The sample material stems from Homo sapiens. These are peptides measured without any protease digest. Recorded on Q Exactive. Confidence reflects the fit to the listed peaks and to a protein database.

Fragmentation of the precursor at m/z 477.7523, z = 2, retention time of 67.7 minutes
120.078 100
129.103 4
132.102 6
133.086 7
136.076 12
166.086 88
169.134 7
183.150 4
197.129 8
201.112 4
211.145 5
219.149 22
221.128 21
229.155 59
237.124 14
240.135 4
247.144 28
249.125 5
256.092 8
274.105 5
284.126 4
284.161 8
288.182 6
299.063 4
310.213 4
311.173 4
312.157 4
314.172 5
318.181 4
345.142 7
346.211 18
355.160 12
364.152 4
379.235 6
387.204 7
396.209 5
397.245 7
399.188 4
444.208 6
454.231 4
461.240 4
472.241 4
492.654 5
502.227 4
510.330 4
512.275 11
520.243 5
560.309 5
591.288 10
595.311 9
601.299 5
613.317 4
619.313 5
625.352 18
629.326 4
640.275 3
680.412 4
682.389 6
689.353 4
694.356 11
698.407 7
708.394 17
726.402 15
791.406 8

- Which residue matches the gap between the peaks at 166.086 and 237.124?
  The difference is 71.038, which corresponds to alanine (A), residue mass 71.037.

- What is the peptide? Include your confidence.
  1. VFVVDSAAF	confident

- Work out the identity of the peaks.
  166.086 (y1) | 247.144 (b2) | 219.149 (a2) | 346.211 (b3) | 237.124 (y2) | 256.092 (int. DSA-H2O) | 345.142 (int. DSAA) | 274.105 (int. DSA) | 560.309 (b5) | 314.172 (int. VVD) | 629.326 (b6-H2O) | 461.240 (int. FVVD)

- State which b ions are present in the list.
  b2, b3 and b5.

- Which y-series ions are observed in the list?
  y1 and y2.

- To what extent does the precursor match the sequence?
  The error is +4.4 ppm relative to the theoretical m/z of 477.7502.

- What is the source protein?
  Signal recognition particle receptor subunit beta (SRPRB, Q9Y5M8), residues 140 to 148.